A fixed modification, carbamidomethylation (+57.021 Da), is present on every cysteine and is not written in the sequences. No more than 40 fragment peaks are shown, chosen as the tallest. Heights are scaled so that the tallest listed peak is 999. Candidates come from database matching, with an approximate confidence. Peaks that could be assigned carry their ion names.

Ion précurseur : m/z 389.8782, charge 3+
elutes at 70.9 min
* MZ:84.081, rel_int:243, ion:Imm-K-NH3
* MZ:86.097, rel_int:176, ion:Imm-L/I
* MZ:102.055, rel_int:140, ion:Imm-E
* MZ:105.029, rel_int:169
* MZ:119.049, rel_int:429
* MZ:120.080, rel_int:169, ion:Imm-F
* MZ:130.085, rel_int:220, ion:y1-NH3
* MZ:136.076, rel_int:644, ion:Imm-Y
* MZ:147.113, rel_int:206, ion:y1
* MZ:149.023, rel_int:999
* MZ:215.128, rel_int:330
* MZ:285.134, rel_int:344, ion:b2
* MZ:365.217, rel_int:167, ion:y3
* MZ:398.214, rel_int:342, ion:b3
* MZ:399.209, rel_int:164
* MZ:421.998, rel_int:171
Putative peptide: FHLLYEAFK [very likely]
Molecular formula: C59H82N12O13; Theoretical neutral mass: 1166.6124 Da; Precursor error: +0.3 ppm; Intensity explained: 54%; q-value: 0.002; Observed mass: 1166.613 Da

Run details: Biological source: Streptococcus pneumoniae TIGR4. Conditions of this sample: strain: TIGR4; material: purified 70S ribosome; genotype: wild type; extract: in-gel trypsin digest, three gel slices. Digestion of the proteins employed trypsin. Spectrometer: Q Exactive HF.